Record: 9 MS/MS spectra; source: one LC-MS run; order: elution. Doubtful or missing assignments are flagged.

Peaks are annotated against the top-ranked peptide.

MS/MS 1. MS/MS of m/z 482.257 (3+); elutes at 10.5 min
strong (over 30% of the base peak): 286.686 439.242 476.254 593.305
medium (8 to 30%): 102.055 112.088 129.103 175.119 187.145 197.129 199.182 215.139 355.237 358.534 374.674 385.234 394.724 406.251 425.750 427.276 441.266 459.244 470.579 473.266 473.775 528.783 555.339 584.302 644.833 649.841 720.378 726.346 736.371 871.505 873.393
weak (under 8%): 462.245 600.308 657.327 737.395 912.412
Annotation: {"parent-H2O(3+)": 476.254, "y5(2+)": 286.686, "y10-NH3(2+)": 593.305, "y11(3+)": 439.242, "y1": 175.119, "a1": 102.055, "y7(2+)": 394.724, "y8(2+)": 459.244, "y9(3+)": 358.534, "y9-NH3(2+)": 528.783, "b7": 873.393, "a2": 215.139, "y5-NH3": 555.339, "y3-NH3": 385.234, "R-NH3 immonium": 112.088, "b6-H2O": 726.346, "y11-NH3(2+)": 649.841, "b5": 657.327, "b8-H2O": 912.412, "b10(2+)": 600.308}
Putative peptide: ELERESEGLRAR, highly likely

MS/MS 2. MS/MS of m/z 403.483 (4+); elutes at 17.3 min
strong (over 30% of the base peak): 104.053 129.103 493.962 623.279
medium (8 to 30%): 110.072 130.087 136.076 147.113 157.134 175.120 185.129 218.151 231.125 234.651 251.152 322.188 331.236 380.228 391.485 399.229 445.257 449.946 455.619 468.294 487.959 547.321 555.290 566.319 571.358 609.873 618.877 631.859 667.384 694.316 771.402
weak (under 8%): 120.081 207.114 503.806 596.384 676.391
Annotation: {"y1-H2O": 129.103, "M immonium": 104.053, "y12(3+)": 493.962, "y1": 147.113, "y10(2+)": 618.877, "y11(3+)": 455.619, "y1-NH3": 130.087, "H immonium": 110.072, "internal HLA": 322.188, "y4(2+)": 234.651, "internal LA-CO": 157.134, "y2": 218.151, "y4": 468.294, "y3": 331.236, "internal LA": 185.129, "internal HL": 251.152, "y10-H2O(2+)": 609.873, "parent-NH3(4+)": 399.229}
Putative peptide: MDKIREEIKHLAK, almost certain

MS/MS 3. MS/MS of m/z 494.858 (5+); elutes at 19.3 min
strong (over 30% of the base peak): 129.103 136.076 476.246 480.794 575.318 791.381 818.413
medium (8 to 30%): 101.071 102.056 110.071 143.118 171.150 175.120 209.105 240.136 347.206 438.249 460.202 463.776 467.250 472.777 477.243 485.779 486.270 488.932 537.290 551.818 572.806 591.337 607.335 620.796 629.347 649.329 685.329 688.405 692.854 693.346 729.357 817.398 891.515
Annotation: {"y5": 575.318, "Y immonium": 136.076, "y4": 476.246, "y6": 688.405, "b10(2+)": 620.796, "y3": 347.206, "y10(2+)": 551.818, "Q immonium": 101.071, "H immonium": 110.071, "y1": 175.120, "y8(2+)": 472.777, "y11-NH3(2+)": 607.335, "y8-H2O(2+)": 463.776, "E immonium": 102.056}
Putative peptide: LKAYDHHM[+15.9949]LDQSAQKIVETAR, highly likely

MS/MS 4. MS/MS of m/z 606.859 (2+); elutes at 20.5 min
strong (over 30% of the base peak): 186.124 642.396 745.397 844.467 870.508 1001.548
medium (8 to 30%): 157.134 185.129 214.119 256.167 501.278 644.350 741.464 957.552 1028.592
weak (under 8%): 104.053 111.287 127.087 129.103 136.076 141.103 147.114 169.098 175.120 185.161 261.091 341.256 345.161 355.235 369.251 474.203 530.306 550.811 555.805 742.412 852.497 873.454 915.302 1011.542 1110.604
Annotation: {"y7": 745.397, "y8": 844.467, "b3": 256.167, "b2": 185.129, "y6": 644.350, "y10": 1028.592, "a2": 157.134, "y9": 957.552, "b4": 369.251, "y1": 175.120, "a4": 341.256, "y5": 530.306, "internal AALV": 355.235}
Putative peptide: LAALVTNANAVR, almost certain
Probable co-eluting peptide: NVMEVPRLEK [z=2] - y1 147.114, b2 214.119, b3 345.161, b4 474.203, y5 642.396, y6 741.464, y7 870.508, y8 1001.548

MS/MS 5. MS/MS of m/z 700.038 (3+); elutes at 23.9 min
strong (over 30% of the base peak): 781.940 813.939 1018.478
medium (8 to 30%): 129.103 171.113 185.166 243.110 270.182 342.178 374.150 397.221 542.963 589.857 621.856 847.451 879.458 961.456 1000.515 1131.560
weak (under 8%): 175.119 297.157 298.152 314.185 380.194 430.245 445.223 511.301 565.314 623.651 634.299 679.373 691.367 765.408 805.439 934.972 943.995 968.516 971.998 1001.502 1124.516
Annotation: {"y16(2+)": 879.458, "a2": 185.166, "y4": 430.245, "y17-NH3(2+)": 934.972, "y1": 175.119}
Putative peptide: VLQAIENEHVDIIGHPTGR, about even; VGGGAMPTADLPSMAVTLRPR as its M+1 isotope, less likely
More than one sequence is compatible with the scan.
Probable co-eluting peptide: VAVLGGGNVAMDAAR [z=2] - b2 171.113, b3 270.182, y6 634.299, y10 961.456, y11 1018.478, y12 1131.560

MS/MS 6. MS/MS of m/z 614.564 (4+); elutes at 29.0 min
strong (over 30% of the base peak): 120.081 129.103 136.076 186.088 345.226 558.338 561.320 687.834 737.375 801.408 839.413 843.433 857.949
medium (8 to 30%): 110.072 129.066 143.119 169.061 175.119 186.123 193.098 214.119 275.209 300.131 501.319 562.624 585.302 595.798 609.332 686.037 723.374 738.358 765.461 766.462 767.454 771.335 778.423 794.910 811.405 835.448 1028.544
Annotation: {"Y immonium": 136.076, "b14(2+)": 737.375, "F immonium": 120.081, "b16(2+)": 839.413, "b13(2+)": 687.834, "y3": 345.226, "y6": 558.338, "y9": 835.448, "y5": 501.319, "y1": 175.119, "y8": 778.423, "internal GGV": 214.119, "H immonium": 110.072}
Putative peptide: DGETHWKHGGIVGVFGYGGGVIGR, highly likely

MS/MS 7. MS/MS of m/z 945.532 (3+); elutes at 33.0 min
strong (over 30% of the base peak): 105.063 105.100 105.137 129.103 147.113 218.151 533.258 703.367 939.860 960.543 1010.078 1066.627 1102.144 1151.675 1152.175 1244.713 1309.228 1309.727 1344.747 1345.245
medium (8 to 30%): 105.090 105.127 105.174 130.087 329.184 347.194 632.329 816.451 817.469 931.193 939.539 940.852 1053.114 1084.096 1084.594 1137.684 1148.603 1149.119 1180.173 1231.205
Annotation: {"b25(2+) iso1": 1309.727, "b22(2+) iso1": 1152.175, "b21(2+)": 1102.144, "b26(2+) iso1": 1345.245, "b25(2+)": 1309.228, "b22(2+)": 1151.675, "b19(2+)": 1010.078, "y5": 533.258, "b20(2+)": 1066.627, "y2": 218.151, "y1-H2O": 129.103, "parent-NH3(3+)": 939.860, "b18(2+)": 960.543, "y1": 147.113, "b24(2+)": 1244.713, "b26(2+)": 1344.747, "y7": 703.367, "y21(2+) iso1": 1084.594, "y6": 632.329, "y1-NH3": 130.087, "parent-H2O(3+)": 939.539, "y3": 347.194, "y21(2+)": 1084.096, "y3-H2O": 329.184, "b23(2+)": 1180.173, "y8": 816.451}
Putative peptide: GIVLREPSVVAIQRDTGQVLAVGEEAK, highly likely

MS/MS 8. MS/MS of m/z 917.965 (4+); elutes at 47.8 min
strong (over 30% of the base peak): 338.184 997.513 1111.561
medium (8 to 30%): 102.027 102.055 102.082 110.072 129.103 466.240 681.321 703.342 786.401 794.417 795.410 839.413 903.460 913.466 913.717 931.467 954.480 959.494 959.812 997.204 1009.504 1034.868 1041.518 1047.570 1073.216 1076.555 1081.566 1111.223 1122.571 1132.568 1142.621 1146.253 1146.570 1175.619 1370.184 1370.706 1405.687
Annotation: {"y2": 338.184, "b28(3+) iso1": 1111.561, "y5": 681.321, "b28(3+)": 1111.223, "parent-NH3(4+)": 913.717, "y11(2+)": 703.342, "b19(2+)": 1132.568, "E immonium": 102.055, "H immonium": 110.072, "y6": 794.417, "b23(3+)": 913.466, "y11": 1405.687, "y7": 931.467, "b13-NH3(2+)": 786.401, "y7(2+)": 466.240}
Putative peptide: LGDWAERIGWEKFFEKTGIPFTEHLIDDYR, about even

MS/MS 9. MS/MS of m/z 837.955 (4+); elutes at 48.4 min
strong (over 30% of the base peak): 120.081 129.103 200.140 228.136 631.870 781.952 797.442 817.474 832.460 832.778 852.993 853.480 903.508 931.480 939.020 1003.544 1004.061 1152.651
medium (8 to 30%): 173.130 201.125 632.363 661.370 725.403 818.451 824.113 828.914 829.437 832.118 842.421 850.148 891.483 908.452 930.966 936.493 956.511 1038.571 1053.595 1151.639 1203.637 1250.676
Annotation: {"y15(2+)": 817.474, "y19(2+)": 1003.544, "y16(2+)": 852.993, "y18(2+)": 939.020, "y17(2+)": 903.508, "F immonium": 120.081, "y14(2+)": 781.952, "y10 iso1": 1152.651, "y8": 891.483, "y10": 1151.639, "y9": 1038.571, "y12(2+)": 661.370, "y13(2+)": 725.403}
Putative peptide: GAENGILFKGADAVEATAALQAVLFDKTGTITR, highly likely

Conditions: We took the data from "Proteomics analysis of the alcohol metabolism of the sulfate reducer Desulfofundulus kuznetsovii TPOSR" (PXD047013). Organism(s): Desulfofundulus sp. TPOSR. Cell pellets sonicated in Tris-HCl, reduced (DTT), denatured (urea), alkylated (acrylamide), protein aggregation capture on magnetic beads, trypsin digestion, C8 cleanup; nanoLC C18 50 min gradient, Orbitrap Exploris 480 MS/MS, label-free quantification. The digesting enzyme was trypsin. Instrument: Orbitrap Exploris 480; fragmentation: HCD.